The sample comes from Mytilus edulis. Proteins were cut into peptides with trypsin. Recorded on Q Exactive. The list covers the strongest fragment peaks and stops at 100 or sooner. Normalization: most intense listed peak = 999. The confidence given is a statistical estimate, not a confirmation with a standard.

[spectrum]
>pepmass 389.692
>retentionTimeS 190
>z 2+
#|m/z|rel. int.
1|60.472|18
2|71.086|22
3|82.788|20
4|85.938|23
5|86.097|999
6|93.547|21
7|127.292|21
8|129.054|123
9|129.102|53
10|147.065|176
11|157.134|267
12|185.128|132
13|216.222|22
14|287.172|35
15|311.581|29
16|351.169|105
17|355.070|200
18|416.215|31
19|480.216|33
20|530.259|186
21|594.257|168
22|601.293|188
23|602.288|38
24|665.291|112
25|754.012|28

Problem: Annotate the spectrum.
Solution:
| m/z | ion |
|---|---|
| 351.17 | y3 |
| 480.22 | y4 |
| 594.26 | y5 |
| 665.29 | y6 |
| 185.13 | b2 |
| 129.10 | y1-H2O |
| 287.17 | y3-CH4SO |
| 416.22 | y4-CH4SO |
| 530.26 | y5-CH4SO |
| 601.29 | y6-CH4SO |
| 157.13 | a2 |
| 86.10 | imm. L/I |

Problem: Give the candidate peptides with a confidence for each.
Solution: LANEGM[Oxidation]K
Chance of being right: 0.99

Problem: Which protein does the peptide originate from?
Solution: UspA domain-containing protein (MEDL_33617, A0A8S3SU36), residues 83 to 89; the same sequence is also encoded elsewhere (other genes: 1).